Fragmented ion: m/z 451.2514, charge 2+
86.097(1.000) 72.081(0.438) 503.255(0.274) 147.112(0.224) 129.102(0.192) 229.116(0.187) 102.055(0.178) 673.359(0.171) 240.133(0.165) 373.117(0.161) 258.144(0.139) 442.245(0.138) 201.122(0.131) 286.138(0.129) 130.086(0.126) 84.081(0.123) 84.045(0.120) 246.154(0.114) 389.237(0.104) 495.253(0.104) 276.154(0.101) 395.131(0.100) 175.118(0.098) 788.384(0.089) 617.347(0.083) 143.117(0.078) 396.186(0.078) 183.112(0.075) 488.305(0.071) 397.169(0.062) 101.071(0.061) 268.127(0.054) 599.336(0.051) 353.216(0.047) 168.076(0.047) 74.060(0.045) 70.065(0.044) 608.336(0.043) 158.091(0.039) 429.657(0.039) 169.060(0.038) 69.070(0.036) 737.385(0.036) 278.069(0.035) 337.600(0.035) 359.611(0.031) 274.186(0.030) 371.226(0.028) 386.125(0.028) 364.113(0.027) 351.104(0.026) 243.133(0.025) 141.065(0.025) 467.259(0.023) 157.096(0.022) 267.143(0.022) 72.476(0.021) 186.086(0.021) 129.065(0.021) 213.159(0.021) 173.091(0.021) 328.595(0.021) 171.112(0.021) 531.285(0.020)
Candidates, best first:
1. QGVEVLEK | 99%
PTMs: none | Calculated monoisotopic mass: 900.4916 Da | Error: -3.8 ppm | Explained intensity: 62% | Backbone bonds with an ion: 6 of 7 | Taxon: Nitrospira moscoviensis | Precursor neutral mass: 900.488 Da | Residues whose order the peaks leave open: Q1-G2
Labelled peaks:
imm. V	72.081
imm. E-H2O	84.045
imm. K-NH3	84.081
imm. L/I	86.097
a1	101.071
imm. E	102.055
y1-H2O	129.102
y1-NH3	130.086
y1	147.112
GV internal	157.096
a2	158.091
b2-H2O	168.076
b2-NH3	169.060
b2	186.086
VL internal	213.159
LE internal	243.133
y2-H2O	258.144
b3-H2O	267.143
b3-NH3	268.127
y2	276.154
y3-H2O	371.226
y3	389.237
b4-H2O	396.186
b4-NH3	397.169
p-H2O++	442.245
y4	488.305
b5-H2O	495.253
y5-H2O	599.336
b6-H2O	608.336
y5	617.347
b7-H2O	737.385
Probably co-isolated: IDGIGAEAR, 2+, precursor 451.24. Ions: y1 175.118, b2 229.116, y2 246.154, b3 286.138, y5 503.255, y7 673.359, y8 788.384

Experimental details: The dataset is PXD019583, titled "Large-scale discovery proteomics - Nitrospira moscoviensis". The sample is from Nitrospira moscoviensis. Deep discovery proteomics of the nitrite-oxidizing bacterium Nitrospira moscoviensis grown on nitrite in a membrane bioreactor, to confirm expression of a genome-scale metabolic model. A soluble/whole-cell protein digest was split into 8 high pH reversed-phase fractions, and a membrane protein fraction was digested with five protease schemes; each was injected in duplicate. Digested with trypsin. Data acquired on Q Exactive.